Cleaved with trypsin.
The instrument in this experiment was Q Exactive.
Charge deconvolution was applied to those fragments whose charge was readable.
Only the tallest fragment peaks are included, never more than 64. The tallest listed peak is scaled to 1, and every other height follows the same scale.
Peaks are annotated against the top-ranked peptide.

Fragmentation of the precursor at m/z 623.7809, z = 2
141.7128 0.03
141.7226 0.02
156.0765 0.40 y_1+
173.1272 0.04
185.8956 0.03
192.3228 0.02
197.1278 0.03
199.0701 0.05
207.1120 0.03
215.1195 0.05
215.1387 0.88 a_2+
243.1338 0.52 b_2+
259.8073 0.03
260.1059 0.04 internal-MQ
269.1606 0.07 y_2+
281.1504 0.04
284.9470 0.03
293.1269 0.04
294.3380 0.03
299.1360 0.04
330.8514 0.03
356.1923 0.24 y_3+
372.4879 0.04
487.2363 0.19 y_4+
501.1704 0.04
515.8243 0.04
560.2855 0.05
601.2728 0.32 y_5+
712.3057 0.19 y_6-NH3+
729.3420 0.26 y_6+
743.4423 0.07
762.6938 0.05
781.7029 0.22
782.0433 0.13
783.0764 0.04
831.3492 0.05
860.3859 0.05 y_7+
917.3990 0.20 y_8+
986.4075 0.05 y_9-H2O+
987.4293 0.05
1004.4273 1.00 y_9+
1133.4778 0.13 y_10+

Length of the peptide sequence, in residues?
11 residues in total.

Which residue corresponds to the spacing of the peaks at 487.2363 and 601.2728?
Taking the difference yields 114.0365, in agreement with asparagine (N), residue mass 114.0429.

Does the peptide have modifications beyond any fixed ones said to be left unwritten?
No reportable modification.

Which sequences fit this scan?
{"LESGMQNMSIH": "99%"}

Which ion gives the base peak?
The annotation at m/z 1004.4273 is y_9+, which stands for the last 9 residues (SGMQNMSIH), charge 1+.

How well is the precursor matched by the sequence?
Theoretical m/z = 623.7814, thus error = -0.8 ppm.

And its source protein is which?
Keratin, type II cytoskeletal 8 (KRT8, P05787), residues 402 to 412.

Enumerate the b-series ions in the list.
b2.